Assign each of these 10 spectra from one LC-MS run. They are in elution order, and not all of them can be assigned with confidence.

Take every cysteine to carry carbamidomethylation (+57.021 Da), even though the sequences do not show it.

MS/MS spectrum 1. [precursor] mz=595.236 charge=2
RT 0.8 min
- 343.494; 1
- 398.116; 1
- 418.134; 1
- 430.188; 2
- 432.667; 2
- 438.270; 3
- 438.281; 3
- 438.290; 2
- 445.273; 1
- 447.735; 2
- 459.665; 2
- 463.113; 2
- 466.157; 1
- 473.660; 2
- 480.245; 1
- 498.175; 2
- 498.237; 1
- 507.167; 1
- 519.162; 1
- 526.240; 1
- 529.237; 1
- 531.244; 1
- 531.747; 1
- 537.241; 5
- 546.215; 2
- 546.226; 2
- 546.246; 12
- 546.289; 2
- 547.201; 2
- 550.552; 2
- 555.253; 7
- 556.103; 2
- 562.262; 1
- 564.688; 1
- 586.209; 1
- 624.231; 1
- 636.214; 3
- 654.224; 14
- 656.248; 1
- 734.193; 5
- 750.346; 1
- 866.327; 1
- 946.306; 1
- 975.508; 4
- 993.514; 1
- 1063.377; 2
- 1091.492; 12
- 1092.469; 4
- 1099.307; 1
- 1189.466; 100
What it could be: {"S(+79.97)RSSSS(+79.97)PPPK": "45%", "SRS(+79.97)SSS(+79.97)PPPK": "10%", "SRSS(+79.97)SS(+79.97)PPPK": "10%", "S(+79.97)RSSS(+79.97)SPPPK": "10%"}
Annotated peaks for the first candidate:
* 1189.47 = prec
* 654.22 = b6-H3PO4
* 546.25 = prec-H3PO4++
* 734.19 = b6-H2O
* 438.27 = y4
* 473.66 = b8++
* 498.18 = b4
* 946.31 = b8

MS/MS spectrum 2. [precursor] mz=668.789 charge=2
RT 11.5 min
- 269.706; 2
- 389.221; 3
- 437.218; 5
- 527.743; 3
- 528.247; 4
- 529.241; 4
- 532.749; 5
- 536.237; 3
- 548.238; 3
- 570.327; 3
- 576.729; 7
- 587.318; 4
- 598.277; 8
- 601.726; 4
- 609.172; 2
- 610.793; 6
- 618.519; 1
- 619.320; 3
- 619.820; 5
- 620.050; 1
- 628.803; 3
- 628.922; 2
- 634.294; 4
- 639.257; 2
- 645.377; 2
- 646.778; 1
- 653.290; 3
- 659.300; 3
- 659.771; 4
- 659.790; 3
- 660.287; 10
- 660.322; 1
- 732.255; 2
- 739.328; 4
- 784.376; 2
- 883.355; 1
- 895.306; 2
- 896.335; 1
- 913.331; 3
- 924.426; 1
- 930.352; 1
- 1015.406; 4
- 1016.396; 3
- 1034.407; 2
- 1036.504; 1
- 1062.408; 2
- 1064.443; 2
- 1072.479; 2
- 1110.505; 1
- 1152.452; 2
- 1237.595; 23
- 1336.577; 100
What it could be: {"ALHTCS(+79.97)PTNQK": "75%", "ALHT(+79.97)CSPTNQK": "25%"}
Annotated peaks for the first candidate:
* 1336.58 = prec
* 660.29 = prec-NH3++
* 576.73 = y9++
* 1015.41 = y8
* 587.32 = y5
* 389.22 = y3
* 527.74 = y9-H3PO4++
* 659.79 = prec-H2O++
* 1062.41 = b9
* 732.26 = b6-H2O
* 1152.45 = y9
* 896.34 = y7-H2O
* 930.35 = b8-H2O

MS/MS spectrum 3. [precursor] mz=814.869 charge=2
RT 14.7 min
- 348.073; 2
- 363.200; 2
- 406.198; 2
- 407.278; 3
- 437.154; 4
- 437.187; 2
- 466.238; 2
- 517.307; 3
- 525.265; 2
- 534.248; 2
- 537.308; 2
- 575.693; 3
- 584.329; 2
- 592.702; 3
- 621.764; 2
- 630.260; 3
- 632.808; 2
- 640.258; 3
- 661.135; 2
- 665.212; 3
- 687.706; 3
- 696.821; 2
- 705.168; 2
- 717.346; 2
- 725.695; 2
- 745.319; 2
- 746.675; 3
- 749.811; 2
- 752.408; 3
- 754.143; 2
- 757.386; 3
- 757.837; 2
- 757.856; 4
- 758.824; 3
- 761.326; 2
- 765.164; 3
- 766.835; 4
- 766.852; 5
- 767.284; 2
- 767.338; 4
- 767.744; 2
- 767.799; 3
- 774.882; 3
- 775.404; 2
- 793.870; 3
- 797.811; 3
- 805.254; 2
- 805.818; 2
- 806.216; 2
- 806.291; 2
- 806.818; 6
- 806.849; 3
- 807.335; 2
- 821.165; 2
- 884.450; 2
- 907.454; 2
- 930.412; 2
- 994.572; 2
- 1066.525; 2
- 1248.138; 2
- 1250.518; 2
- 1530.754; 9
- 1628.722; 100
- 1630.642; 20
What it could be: {"LHQSASSSTS(+79.97)SLSTR": "20%", "LHQSASSSTSS(+79.97)LSTR": "15%", "LHQSASS(+79.97)STSSLSTR": "15%", "LHQSASSS(+79.97)TSSLSTR": "15%"}
Annotated peaks for the first candidate:
* 1628.72 = prec
* 363.20 = y3
* 749.81 = y14-NH3++
* 466.24 = b4
* 1250.52 = y12
* 907.45 = y9-H3PO4

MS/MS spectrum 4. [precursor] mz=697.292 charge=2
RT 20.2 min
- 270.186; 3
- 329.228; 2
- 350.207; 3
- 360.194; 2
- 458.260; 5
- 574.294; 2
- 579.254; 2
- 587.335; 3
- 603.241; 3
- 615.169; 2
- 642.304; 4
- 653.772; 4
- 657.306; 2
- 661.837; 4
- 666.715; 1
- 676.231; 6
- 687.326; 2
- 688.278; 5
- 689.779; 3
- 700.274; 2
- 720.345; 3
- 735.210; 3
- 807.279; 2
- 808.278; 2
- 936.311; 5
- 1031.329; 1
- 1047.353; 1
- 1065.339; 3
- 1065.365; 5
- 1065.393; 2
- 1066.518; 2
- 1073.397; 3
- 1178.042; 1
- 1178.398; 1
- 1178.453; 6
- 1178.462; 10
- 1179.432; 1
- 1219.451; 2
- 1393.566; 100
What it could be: {"SKLEEMY(+79.97)EER": "99%"}
Modified residues: phosphorylation on Y7 | Intensity explained: 68%
Annotated peaks:
* 1393.57 = prec
* 1178.45 = y8
* 676.23 = y4
* 458.26 = b4
* 1065.37 = y7
* 936.31 = y6
* 688.28 = prec-H2O++
* 653.77 = y9++
* 1073.40 = b8-NH3
* 1219.45 = b9
* 808.28 = y5 iso1
* 807.28 = y5
* 1047.35 = y7-H2O

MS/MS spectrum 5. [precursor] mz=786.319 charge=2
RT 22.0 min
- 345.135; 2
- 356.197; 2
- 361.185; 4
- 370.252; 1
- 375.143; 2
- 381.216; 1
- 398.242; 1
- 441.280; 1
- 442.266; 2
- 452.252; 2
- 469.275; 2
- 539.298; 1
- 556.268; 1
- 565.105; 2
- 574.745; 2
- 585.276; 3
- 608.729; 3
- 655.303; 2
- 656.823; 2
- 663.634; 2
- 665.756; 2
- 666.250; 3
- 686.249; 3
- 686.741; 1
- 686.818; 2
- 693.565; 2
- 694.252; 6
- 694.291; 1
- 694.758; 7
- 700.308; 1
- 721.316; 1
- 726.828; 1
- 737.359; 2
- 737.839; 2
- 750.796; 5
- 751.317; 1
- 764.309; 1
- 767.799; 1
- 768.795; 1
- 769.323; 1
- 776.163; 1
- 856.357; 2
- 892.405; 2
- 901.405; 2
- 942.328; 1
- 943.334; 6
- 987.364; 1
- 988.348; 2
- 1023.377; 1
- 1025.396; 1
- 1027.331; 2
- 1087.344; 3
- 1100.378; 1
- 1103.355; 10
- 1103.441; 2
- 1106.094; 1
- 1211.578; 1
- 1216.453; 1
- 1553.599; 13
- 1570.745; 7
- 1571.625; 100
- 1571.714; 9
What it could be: {"ALGNICY(+79.97)DSHEGR": "99%"}
Modified residues: phosphorylation on Y7 | Intensity explained: 22%
Annotated peaks:
* 1103.36 = y8
* 694.76 = y11++ iso1
* 943.33 = y7
* 694.25 = y11++
* 750.80 = y12++
* 361.19 = y3
* 585.28 = y5
* 608.73 = y9++
* 469.28 = b5
* 356.20 = b4
* 452.25 = b5-NH3
* 665.76 = y10++
* 1216.45 = y9
* 700.31 = y6
* 987.36 = b8

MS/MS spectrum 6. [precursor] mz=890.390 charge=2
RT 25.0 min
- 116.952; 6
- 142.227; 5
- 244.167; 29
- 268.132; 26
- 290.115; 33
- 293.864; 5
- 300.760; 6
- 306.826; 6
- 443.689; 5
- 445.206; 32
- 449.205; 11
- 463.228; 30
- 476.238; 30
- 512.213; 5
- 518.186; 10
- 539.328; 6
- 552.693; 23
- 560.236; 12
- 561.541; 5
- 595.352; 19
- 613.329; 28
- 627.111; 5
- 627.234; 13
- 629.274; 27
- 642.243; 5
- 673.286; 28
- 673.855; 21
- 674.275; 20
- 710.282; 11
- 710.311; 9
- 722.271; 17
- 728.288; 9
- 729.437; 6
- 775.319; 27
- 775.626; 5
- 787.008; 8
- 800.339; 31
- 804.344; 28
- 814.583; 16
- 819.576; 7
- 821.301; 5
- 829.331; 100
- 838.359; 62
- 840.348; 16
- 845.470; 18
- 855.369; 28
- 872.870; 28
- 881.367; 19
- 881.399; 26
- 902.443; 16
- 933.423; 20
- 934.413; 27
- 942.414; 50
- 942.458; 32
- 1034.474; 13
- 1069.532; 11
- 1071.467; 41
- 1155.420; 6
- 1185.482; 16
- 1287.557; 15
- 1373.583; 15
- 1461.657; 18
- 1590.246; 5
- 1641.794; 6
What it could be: {"GVYSSTNELTTDST(+79.97)PK": "80%", "GVYSSTNELTTDS(+79.97)TPK": "15%"}
Annotated peaks for the first candidate:
* 829.33 = y7
* 838.36 = b8
* 942.41 = y8
* 1071.47 = y9
* 244.17 = y2
* 934.41 = b9-NH3
* 933.42 = b9-H2O
* 881.37 = prec-H2O++
* 1185.48 = y10
* 1373.58 = y12
* 1034.47 = b10-H2O
* 627.23 = y5
* 710.28 = y6-H2O
* 728.29 = y6
* 512.21 = y4

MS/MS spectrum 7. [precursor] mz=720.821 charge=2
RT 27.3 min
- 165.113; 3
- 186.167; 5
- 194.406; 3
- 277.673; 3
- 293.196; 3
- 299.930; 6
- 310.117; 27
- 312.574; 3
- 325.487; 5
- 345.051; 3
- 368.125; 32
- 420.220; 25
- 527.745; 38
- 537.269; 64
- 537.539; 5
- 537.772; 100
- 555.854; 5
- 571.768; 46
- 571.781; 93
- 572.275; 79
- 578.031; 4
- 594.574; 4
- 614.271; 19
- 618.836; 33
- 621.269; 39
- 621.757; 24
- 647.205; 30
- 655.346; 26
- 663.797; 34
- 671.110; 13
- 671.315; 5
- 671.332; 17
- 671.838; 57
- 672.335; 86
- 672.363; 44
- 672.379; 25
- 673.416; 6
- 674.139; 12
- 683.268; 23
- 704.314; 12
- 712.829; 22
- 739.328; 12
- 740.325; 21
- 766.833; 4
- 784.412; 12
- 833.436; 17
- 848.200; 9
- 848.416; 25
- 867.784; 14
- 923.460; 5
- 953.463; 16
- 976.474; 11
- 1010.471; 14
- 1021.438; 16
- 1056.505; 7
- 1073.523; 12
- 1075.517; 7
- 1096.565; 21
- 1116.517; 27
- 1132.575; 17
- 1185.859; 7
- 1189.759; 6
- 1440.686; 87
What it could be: {"SLS(+79.97)PQEDALTGSR": "65%", "S(+79.97)LSPQEDALTGSR": "30%"}
Annotated peaks for the first candidate:
* 571.78 = y11-H3PO4++
* 672.34 = prec-H3PO4++ iso1
* 537.27 = y10++
* 671.84 = prec-H3PO4++
* 368.13 = b3
* 420.22 = y4
* 848.42 = y8
* 1021.44 = b9
* 1073.52 = y10
* 739.33 = b7-H3PO4
* 976.47 = y9
* 1056.51 = y10-NH3
* 923.46 = b9-H3PO4

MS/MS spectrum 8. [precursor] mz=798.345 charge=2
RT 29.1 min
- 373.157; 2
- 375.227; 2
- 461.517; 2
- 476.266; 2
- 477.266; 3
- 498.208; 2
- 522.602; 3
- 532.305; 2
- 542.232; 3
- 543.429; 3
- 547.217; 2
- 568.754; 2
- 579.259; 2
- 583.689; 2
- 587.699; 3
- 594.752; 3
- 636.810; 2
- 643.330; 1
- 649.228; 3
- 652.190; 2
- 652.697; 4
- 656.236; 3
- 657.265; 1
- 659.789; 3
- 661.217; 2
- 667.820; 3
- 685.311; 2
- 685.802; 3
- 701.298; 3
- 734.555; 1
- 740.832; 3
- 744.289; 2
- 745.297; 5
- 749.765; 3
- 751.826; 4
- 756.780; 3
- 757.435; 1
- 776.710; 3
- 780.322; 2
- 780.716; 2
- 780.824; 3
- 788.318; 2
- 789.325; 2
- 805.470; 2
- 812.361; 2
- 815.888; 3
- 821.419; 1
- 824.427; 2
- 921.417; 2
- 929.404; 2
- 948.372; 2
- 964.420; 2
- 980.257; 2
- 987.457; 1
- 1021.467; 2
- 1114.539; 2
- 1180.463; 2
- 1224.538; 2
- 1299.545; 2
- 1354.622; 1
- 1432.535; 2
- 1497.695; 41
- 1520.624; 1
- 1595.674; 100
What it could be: {"(-17.03)-QNFSSQS(+79.97)LEHVEK": "90%"}
Modified residues: cyclisation to pyroglutamate on the N-terminus and phosphorylation on S7 | Intensity explained: 44%
Annotated peaks:
* 1595.67 = prec
* 685.80 = y11++
* 547.22 = b5
* 789.33 = prec-H2O++
* 373.16 = b3
* 744.29 = b7-H3PO4
* 636.81 = y11-H3PO4++
* 921.42 = y7
* 568.75 = y9++
* 375.23 = y3
* 1432.54 = b12-NH3
* 657.27 = b6-H2O

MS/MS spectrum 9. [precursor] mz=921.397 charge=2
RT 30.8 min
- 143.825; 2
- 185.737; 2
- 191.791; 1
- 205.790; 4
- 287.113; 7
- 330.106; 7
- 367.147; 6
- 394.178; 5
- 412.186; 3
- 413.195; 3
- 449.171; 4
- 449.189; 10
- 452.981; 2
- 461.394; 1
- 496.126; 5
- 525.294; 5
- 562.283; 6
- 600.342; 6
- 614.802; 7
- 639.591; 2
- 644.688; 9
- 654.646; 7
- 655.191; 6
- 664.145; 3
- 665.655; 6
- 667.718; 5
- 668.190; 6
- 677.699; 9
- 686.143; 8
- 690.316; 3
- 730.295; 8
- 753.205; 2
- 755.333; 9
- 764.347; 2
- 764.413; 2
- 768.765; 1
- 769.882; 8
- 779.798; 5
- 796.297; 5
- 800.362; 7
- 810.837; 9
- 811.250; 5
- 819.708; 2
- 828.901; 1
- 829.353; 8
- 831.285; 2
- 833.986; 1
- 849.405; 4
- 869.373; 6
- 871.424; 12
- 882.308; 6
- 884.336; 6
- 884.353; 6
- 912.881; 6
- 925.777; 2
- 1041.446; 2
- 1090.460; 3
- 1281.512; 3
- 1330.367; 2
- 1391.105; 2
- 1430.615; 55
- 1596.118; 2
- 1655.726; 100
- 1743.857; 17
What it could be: {"DAPQPY(+79.97)ELNTAINCR": "85%", "DAPQPYELNT(+79.97)AINCR": "5%"}
Modified residues: phosphorylation on Y6 | Intensity explained: 40%
Annotated peaks for the first candidate:
* 1655.73 = y13
* 1430.62 = y11
* 449.19 = y3
* 912.88 = prec-NH3++
* 562.28 = y4
* 394.18 = b4-H2O
* 412.19 = b4

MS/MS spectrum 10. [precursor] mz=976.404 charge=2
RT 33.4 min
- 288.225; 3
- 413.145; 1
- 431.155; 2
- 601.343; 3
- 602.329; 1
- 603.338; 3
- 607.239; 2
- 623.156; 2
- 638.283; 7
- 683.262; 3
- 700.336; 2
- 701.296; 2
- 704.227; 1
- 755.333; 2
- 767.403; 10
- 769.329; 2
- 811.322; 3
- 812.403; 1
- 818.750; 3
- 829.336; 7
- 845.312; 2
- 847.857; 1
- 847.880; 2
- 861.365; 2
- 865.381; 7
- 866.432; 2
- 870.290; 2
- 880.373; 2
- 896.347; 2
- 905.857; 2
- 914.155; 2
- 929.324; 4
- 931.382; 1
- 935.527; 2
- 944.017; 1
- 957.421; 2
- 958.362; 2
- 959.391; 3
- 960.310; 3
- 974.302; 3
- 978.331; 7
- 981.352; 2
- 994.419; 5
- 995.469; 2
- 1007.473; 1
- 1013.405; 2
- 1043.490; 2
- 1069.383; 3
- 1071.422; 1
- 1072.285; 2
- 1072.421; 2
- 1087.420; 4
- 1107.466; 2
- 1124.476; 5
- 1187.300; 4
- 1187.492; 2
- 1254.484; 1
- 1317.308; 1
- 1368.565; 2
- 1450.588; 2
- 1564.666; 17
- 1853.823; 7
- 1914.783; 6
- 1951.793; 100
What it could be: {"EEEPTGWEEPS(+79.97)PESIR": "65%", "EEEPTGWEEPSPES(+79.97)IR": "25%"}
Annotated peaks for the first candidate:
* 1951.79 = prec
* 1564.67 = y13
* 767.40 = y7-H3PO4
* 829.34 = b7
* 865.38 = y7
* 994.42 = y8
* 1087.42 = b9
* 811.32 = b7-H2O
* 1450.59 = y12-NH3

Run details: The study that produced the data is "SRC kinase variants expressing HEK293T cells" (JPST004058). Taxon: Homo sapiens. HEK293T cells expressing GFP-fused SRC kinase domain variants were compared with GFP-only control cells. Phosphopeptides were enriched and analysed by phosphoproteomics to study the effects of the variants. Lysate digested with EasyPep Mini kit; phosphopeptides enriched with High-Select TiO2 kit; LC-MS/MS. The sample: strain: HEK293T; material: cell lysate; extract: TiO2 phosphopeptide enrichment. Digested with trypsin.